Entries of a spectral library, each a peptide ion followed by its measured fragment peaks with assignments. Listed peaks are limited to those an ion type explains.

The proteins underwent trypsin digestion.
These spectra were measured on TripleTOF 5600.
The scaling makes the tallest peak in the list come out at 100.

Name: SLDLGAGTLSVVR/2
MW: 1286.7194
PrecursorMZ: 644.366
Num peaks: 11
173.128 23 a2
175.117 23 y1
316.155 38 b3
460.285 27 y4
539.288 18 b6-H2O
557.288 12 b6
731.444 62 y7
802.481 38 y8
859.501 100 y9
972.585 30 y10
1087.607 47 y11
Match confidence: high

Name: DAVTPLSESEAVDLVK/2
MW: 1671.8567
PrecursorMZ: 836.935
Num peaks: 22
187.070 5 b2
201.124 4 int. VT
272.160 4 int. AVT
286.138 19 b3
369.179 3 b4-H2O
387.191 22 b4
474.291 8 y4
579.305 3 b6-H2O
597.318 5 b6
643.843 27 y12(2+)
694.371 17 y13(2+)
795.390 4 b8-H2O
860.479 13 y8
989.510 10 y9
1076.552 25 y10
1100.508 2 b11
1189.641 6 y11
1268.686 2 y12-H2O
1286.687 100 y12
1387.747 15 y13
1526.772 3 b15
1672.862 72 precursor
Match confidence: high

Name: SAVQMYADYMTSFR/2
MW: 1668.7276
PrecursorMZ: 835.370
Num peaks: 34
136.074 7 imm(Y)
159.076 5 b2
228.133 18 int. VQ
258.143 10 b3
299.173 3 int. AVQ
322.186 5 y2
350.133 8 int. YAD
359.172 6 int. VQM
386.203 10 b4
409.218 14 y3
493.239 3 y4-NH3
499.235 5 b5-H2O
510.265 21 y4
517.242 18 b5
641.310 18 y5
662.294 5 b6-H2O
680.307 14 b6
697.804 8 y11-H2O(2+)
751.353 7 b7
756.331 8 y12(2+)
804.375 35 y6
826.368 8 precursor-H2O(2+)
866.376 8 b8
919.395 49 y7
990.432 74 y8
1029.415 9 b9
1153.502 100 y9
1160.459 3 b10
1261.527 3 b11
1266.544 3 y10-H2O
1284.540 79 y10
1394.568 3 y11-H2O
1395.586 14 y11-NH3
1412.612 34 y11
Match confidence: high

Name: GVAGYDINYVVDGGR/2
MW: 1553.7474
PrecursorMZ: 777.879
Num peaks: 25
129.103 15 a2
136.077 24 imm(Y)
158.095 6 y1-NH3
175.118 13 y1
228.132 8 b3
285.159 7 b4
289.162 54 y3
387.160 7 y4-NH3
404.187 20 y4
420.223 9 a5
448.220 8 b5
503.250 35 y5
563.248 21 b6
602.317 37 y6
664.319 11 y12(2+)
676.326 10 b7
765.381 37 y7
862.400 19 y8-NH3
879.430 79 y8
992.515 32 y9
1052.516 12 b10
1107.545 100 y10
1270.625 30 y11
1327.618 34 y12
1398.668 20 y13
Match confidence: high

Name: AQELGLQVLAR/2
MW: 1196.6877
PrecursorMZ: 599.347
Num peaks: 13
175.118 10 y1
183.076 14 b2-NH3
200.103 21 b2
246.160 21 y2
329.147 38 b3
458.305 10 y4
586.356 21 y5
699.441 10 y6
756.466 97 y7
869.557 96 y8
952.553 10 b9
981.592 7 y9-NH3
998.604 100 y9
Match confidence: fairly high